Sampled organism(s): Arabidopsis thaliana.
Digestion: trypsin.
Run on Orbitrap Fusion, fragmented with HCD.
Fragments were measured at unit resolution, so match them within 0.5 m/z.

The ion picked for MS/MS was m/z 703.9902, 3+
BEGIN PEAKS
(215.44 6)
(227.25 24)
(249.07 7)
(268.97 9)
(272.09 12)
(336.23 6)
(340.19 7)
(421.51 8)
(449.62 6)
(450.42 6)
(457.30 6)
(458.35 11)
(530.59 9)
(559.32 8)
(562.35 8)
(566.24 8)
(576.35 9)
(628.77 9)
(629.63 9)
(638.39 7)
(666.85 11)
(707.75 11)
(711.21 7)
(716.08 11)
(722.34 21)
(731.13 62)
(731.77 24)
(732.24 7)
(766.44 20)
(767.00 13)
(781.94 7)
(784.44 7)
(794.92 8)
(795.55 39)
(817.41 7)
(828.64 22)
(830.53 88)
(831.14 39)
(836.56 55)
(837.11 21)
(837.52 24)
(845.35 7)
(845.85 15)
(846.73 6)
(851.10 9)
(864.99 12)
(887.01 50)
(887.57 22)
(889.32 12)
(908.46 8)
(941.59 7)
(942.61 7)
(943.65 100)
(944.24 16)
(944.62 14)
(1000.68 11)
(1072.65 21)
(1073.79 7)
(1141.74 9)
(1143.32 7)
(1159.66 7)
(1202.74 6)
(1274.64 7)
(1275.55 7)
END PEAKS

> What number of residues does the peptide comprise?
It has 20 residues.

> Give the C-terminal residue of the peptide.
Glycine (G).

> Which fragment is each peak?
mz,ion
421.51,y(4)
836.56,y(9)
831.14,y(16)++
249.07,b(2) +(-17.03)-QH
336.23,b(3) +S
562.35,b(5) +LL
828.64,b(7) +HE
941.59,b(8) +I
1072.65,b(9) +M
1159.66,b(10) +S
1274.64,b(11) +D
731.13,b(13)++ +EG
766.44,b(14)++ +A
794.92,b(15)++ +G
530.59,b(15)+++
845.85,b(16)++ +T
1141.74,b(10)-H2O
1073.79,b(9) M+1

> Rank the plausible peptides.
1) (-17.03)-QHSLLHEIMSDEGAGTMITG [99%]

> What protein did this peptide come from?
Acetylglutamate kinase, chloroplastic (NAGK, Q9SCL7), residues 328 to 347 (other genes whose proteins hold it: 2).

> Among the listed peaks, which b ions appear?
b2, b3, b5, b7, b8, b9, b10, b11, b13, b14, b15 and b16.

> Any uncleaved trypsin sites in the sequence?
No, none.